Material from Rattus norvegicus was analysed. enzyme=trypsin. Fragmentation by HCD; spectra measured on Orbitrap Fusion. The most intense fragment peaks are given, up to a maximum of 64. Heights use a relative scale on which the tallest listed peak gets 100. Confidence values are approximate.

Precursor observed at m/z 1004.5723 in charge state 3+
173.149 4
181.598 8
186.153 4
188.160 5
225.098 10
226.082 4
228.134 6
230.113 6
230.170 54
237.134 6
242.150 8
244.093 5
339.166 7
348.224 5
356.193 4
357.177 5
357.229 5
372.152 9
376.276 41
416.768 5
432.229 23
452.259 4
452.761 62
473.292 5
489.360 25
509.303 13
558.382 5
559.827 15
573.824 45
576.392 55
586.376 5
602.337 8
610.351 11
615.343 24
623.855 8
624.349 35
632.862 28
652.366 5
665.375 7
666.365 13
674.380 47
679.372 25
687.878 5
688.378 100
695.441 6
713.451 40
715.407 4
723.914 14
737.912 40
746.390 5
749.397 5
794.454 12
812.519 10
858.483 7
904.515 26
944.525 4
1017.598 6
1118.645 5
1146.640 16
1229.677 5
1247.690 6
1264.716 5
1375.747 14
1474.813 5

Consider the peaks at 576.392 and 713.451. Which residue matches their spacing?
The interval measures 137.059 and matches histidine (H), residue mass 137.059.

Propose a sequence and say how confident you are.
[TMT6plex]-SDK[TMT6plex]DLETQVIQLNEQVHSLK[TMT6plex] (high)

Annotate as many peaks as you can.
376.276 = y1+; 489.360 = y2+; 576.392 = y3+; 713.451 = y4+; 357.229 = y4++; 812.519 = y5+; 432.229 = b2+; 904.515 = b4+; 452.761 = b4++; 1017.598 = b5+; 509.303 = b5++; 1146.640 = b6+; 573.824 = b6++; 1247.690 = b7+; 624.349 = b7++; 1375.747 = b8+; 688.378 = b8++; 1474.813 = b9+; 737.912 = b9++; 794.454 = b10++; 858.483 = b11++; 558.382 = y3-H2O+; 695.441 = y4-H2O+; 348.224 = y4-H2O++; 1229.677 = b7-H2O+; 615.343 = b7-H2O++; 679.372 = b8-H2O++; 1118.645 = a6+; 225.098 = internal-HS; 226.082 = internal-NE-H2O; 228.134 = internal-QV; 230.113 = internal-TQ; 237.134 = internal-VH; 242.150 = internal-IQ; 244.093 = internal-NE; 339.166 = internal-LNE-H2O; 356.193 = internal-QLN; 357.177 = internal-LNE; 372.152 = internal-NEQ; 473.292 = internal-DK[TMT6plex]; 586.376 = internal-K[TMT6plex]DL; 230.170 = intact tag

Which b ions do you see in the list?
b2, b4, b5, b6, b7, b8, b9, b10 and b11.

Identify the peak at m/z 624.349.
You are looking at b7++ at m/z 624.349, which corresponds to the first 7 residues (SDKDLET), charge 2+.